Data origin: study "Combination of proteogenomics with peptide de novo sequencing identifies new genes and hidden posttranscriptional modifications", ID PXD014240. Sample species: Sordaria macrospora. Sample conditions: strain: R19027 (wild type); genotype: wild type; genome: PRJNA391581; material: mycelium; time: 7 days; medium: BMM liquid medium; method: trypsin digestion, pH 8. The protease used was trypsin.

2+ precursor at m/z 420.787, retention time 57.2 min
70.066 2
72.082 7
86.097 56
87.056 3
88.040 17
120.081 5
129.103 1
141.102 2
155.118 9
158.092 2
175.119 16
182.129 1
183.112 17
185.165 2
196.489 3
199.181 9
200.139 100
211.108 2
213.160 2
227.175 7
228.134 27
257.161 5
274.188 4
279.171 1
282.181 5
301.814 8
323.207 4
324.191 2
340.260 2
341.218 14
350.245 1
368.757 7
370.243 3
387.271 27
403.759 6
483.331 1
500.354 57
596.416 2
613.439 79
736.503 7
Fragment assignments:
175.119: y(1) +R
274.188: y(2) +V
387.271: y(3) +L
500.354: y(4) +I
613.439: y(5) +L
228.134: b(2) +NL
341.218: b(3) +L
158.092: y(1)-NH3
257.161: y(2)-NH3
370.243: y(3)-NH3
483.331: y(4)-NH3
596.416: y(5)-NH3
211.108: b(2)-NH3
323.207: b(3)-H2O
324.191: b(3)-NH3
87.056: a(1)
200.139: a(2)
185.165: int. LV-CO
199.181: int. LL-CO
213.160: int. LV
227.175: int. LL
340.260: int. LLI
72.082: Imm-V
86.097: Imm-L/I
Proposed peptide: NLLILVR
Probability: 0.99
PTMs: none; Monoisotopic mass: 839.5593 Da; Intensity explained: 82%; Cleavages seen: 5 of 6; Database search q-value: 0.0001; Neutral mass: 839.559 Da